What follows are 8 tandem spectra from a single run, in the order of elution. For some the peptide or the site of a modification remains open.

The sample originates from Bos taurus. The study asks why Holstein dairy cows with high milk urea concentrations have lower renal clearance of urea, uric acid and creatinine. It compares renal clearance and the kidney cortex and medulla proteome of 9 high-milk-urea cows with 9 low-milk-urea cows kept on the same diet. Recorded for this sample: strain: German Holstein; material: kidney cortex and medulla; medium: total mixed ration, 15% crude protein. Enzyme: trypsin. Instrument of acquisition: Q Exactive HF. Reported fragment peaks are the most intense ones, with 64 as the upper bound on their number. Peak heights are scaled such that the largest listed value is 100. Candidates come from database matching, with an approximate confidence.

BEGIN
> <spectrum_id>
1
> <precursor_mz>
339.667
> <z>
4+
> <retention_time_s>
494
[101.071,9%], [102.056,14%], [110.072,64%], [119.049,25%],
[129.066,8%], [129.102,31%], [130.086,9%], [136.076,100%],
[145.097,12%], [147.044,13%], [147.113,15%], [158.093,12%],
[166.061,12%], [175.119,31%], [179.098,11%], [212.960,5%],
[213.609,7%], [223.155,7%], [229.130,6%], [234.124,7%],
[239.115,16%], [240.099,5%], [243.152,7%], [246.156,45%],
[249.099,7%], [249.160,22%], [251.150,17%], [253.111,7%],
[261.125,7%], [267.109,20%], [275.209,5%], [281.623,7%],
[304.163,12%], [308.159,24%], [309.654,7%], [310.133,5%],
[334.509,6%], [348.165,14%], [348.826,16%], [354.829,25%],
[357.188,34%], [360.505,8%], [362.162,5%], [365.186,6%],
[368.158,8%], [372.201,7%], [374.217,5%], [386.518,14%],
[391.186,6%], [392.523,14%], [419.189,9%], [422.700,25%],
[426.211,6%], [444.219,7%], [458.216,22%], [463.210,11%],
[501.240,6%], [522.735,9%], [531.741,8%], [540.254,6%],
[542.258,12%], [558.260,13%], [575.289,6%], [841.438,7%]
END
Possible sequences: {"YIHTEHGGSQAR": "90%"}
Elemental formula: C57H86N20O19
Annotated peaks: 101.071 imm. Q | 102.056 imm. E | 110.072 imm. H | 136.076 imm. Y | 158.093 y1-NH3 | 175.119 y1 | 179.098 y3-NH3++ | 223.155 internal IH-CO | 229.130 y2-NH3 | 239.115 internal HT | 246.156 y2 | 249.099 internal EH-H2O | 249.160 a2 | 251.150 internal IH | 261.125 b6+++ | 267.109 internal EH | 348.165 y7-NH3++ | 357.188 y3-NH3 | 360.505 y10+++ | 368.158 internal HTE | 374.217 y3 | 391.186 b6++ | 444.219 y4-NH3 | 463.210 y9-NH3++ | 501.240 y5-NH3 | 531.741 y10-NH3++ | 540.254 y10++ | 558.260 y6-NH3 | 575.289 y6

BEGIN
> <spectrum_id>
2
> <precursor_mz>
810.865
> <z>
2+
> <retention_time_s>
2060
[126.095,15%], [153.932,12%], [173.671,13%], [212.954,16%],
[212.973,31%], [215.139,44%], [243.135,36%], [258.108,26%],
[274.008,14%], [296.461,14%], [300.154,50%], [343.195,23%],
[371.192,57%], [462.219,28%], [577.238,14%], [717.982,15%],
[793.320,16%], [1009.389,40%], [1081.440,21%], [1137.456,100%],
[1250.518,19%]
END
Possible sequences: {"LEGALGADTTDDGEEK": "99%"}
Elemental formula: C65H105N17O31
Annotated peaks: 215.139 a2 | 243.135 b2 | 258.108 internal EGA | 300.154 b3 | 343.195 a4 | 371.192 b4 | 462.219 y4 | 577.238 y5 | 793.320 y7 | 1009.389 y9 | 1137.456 y11 | 1250.518 y12

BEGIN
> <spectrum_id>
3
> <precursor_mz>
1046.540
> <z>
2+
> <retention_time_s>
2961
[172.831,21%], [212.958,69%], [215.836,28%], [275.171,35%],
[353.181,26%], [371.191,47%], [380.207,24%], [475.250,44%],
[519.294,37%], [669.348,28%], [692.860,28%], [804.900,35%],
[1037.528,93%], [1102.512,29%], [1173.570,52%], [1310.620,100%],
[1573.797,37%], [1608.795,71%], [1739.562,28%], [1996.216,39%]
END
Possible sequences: {"EIGAIAQVHAENGDLVAEGAK": "90%"}
Elemental formula: C89H146N26O32
Annotated peaks: 275.171 y3 | 353.181 b4-H2O | 371.191 b4 | 475.250 y5 | 804.900 y16++ | 1037.528 prec-H2O++ | 1173.570 y12 | 1310.620 y13 | 1608.795 y16

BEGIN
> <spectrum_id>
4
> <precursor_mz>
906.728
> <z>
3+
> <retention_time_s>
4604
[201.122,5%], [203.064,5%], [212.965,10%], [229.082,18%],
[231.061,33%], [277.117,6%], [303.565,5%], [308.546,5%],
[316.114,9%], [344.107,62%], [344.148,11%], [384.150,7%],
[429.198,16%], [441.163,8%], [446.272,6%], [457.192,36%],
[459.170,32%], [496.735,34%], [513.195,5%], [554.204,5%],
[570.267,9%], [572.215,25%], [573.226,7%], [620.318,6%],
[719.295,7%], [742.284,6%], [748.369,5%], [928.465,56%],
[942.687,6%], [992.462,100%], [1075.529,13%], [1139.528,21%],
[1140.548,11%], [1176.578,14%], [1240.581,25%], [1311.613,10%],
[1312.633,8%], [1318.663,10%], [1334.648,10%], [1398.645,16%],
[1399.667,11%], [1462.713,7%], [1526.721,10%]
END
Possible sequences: {"(+42.01)-ADDLDFETGDAGASATFPM(+15.99)QC(+71.04)SALR": "99%"}
Elemental formula: C113H172N30O44S2
Annotated peaks: 203.064 internal DD-CO | 229.082 b2 | 231.061 internal DD | 277.117 internal FE | 316.114 a3 | 344.107 b3 | 429.198 a4 | 446.272 y4 | 457.192 b4 | 459.170 internal DDLD | 496.735 y8++ | 554.204 b5-H2O | 570.267 y9++ | 572.215 b5 | 620.318 y5 | 719.295 b6 | 748.369 y6 | 928.465 y8-CH4SO | 992.462 y8 | 1075.529 y9-CH4SO | 1139.528 y9 | 1176.578 y10-CH4SO | 1240.581 y10 | 1311.613 y11 | 1334.648 y12-CH4SO | 1398.645 y12 | 1462.713 y14-CH4SO | 1526.721 y14

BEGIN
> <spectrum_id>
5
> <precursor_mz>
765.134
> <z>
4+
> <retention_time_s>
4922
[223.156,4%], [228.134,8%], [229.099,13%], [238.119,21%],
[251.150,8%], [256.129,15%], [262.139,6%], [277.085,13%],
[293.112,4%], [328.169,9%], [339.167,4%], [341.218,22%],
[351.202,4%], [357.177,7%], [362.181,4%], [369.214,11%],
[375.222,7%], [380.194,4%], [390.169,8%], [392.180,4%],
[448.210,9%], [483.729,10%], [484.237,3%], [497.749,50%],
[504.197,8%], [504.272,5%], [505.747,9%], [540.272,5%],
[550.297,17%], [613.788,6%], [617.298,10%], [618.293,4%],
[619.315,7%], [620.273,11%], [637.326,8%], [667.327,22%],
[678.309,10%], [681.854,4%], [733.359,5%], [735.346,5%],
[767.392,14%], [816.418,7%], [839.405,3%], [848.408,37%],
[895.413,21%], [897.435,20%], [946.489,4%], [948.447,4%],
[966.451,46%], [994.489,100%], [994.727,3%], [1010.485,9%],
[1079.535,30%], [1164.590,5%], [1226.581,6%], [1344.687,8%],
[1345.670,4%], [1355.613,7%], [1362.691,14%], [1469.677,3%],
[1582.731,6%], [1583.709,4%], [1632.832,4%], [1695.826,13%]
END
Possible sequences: {"HLEGLSEEAIM(+15.99)ELNLPTGIPMVYELDK": "99%"}
Elemental formula: C135H217N31O45S2
Annotated peaks: 223.156 a2 | 228.134 internal LN | 229.099 internal PM | 238.119 internal PTG-H2O | 251.150 b2 | 256.129 internal PTG | 262.139 y2 | 277.085 internal M(+15.99)E | 293.112 internal YE | 328.169 internal PMV | 339.167 internal ELN-H2O | 341.218 internal LNL | 357.177 internal ELN | 362.181 b3-H2O | 369.214 internal LPTG | 375.222 y3 | 380.194 b3 | 390.169 internal IM(+15.99)E | 392.180 internal VYE | 448.210 b8++ | 483.729 b9++ | 497.749 y8++ | 540.272 b10++ | 550.297 b5 | 613.788 b11++ | 619.315 b6-H2O | 620.273 internal PMVYE | 637.326 b6 | 667.327 y5 | 678.309 b12++ | 681.854 y12++ | 733.359 internal PMVYEL | 839.405 b15-H2O++ | 848.408 b15++ | 895.413 b8 | 897.435 y7 | 948.447 b9-H2O | 966.451 b9 | 994.489 y8 | 1079.535 b10 | 1164.590 y10 | 1226.581 b11 | 1344.687 y12-H2O | 1345.670 y12-NH3 | 1355.613 b12 | 1362.691 y12 | 1582.731 b14 | 1695.826 b15

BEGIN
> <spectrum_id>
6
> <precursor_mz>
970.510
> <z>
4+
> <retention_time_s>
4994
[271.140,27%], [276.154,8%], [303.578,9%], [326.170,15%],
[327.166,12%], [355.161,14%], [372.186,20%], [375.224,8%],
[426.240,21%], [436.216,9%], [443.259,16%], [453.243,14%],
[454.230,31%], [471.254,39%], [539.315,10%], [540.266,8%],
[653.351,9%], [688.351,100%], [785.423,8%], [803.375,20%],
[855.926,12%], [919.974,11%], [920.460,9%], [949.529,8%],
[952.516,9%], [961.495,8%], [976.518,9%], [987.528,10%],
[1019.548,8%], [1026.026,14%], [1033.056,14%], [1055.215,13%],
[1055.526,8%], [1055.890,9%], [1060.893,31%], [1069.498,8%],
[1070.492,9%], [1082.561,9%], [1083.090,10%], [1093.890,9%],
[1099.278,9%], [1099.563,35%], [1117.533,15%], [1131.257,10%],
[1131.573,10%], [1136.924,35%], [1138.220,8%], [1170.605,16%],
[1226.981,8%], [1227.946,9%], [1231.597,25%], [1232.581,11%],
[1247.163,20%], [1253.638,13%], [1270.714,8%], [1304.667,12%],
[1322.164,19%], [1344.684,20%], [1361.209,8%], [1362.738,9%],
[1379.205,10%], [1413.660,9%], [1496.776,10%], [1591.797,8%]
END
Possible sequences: {"SLGNVIDPLDVIHGVTLQGLHDQLLNSNLDPSEVEK": "90%"}
Elemental formula: C169H276N46O58
Annotated peaks: 271.140 internal GNV | 276.154 y2 | 326.170 internal IDP | 355.161 b4-NH3 | 372.186 b4 | 375.224 y3 | 443.259 a5 | 453.243 b5-H2O | 454.230 b5-NH3 | 471.254 b5 | 688.351 y6 | 803.375 y7 | 952.516 y26+++ | 1060.893 y29+++ | 1117.533 y10 | 1136.924 y31+++ | 1226.981 y34+++ | 1231.597 y11 | 1253.638 y23++ | 1322.164 y24++ | 1344.684 y12

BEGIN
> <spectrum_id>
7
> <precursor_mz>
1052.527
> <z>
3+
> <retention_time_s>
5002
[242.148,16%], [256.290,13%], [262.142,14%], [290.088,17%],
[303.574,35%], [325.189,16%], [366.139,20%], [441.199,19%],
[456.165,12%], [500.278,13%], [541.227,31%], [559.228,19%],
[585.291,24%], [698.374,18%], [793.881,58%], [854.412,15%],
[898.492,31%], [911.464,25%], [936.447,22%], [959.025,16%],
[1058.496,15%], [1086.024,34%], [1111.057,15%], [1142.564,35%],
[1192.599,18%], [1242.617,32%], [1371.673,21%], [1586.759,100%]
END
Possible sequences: {"SVEDAGITVIGELGLDPGLDHMLAM(+15.99)ETIDK": "30%", "SVEDAGITVIGELGLDPGLDHM(+15.99)LAMETIDK": "25%"}
These differ only in where the modification sits.
Annotated peaks for the leading candidate: 242.148 internal AGI | 262.142 y2 | 541.227 b6-H2O | 793.881 y14++ | 936.447 y17++ | 1086.024 y20++ | 1142.564 y21++ | 1242.617 y23++ | 1586.759 y14

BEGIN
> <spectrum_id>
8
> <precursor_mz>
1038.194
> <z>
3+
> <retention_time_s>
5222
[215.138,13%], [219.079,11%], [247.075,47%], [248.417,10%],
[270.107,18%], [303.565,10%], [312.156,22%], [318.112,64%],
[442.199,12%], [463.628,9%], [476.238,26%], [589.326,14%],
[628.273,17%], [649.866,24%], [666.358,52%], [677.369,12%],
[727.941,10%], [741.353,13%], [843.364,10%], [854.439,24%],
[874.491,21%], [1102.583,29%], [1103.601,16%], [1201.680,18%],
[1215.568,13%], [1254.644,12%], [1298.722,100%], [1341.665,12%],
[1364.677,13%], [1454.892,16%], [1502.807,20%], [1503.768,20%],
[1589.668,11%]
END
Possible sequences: {"TIPGDTAWLLYDTYGFPVDLTALIAEEK": "90%"}
Elemental formula: C146H218N30O45
Annotated peaks: 215.138 b2 | 312.156 internal PVD | 476.238 y4 | 589.326 y5 | 628.273 internal PGDTAW | 649.866 y12++ | 874.491 y8 | 1102.583 y10 | 1201.680 y11 | 1298.722 y12 | 1502.807 y14